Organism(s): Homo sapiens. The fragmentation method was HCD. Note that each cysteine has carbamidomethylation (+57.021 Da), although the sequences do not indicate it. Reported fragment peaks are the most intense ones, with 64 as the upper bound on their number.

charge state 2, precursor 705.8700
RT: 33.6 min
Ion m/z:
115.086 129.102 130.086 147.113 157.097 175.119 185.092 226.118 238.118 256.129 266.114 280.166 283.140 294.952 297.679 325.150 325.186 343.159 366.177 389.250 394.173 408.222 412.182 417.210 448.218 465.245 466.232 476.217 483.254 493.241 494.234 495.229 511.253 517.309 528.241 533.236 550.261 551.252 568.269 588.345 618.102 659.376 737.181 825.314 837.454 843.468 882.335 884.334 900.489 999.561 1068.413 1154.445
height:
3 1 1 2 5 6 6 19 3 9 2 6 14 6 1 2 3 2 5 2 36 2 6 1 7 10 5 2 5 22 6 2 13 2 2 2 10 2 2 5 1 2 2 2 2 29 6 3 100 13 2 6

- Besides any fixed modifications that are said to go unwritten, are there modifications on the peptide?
  No, none.

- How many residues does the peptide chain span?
  14 amino acid residues.

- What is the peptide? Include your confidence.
  EGPQVGPSAAQTLR
Match confidence: near certain, 99%

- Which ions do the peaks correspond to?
  175.119 y1 +R, 389.250 y3 +TL, 517.309 y4 +Q, 588.345 y5 +A, 843.468 y8 +PSA, 900.489 y9 +G, 999.561 y10 +V, 412.182 b4, 511.253 b5 +V, 568.269 b6 +G, 266.114 b3-H2O, 394.173 b4-H2O, 493.241 b5-H2O, 550.261 b6-H2O, 256.129 a3, 483.254 a5, 129.102 internal VG-CO, 157.097 internal VG, 185.092 internal PS, 226.118 internal PQ, 283.140 internal GPQ, 325.186 internal PQV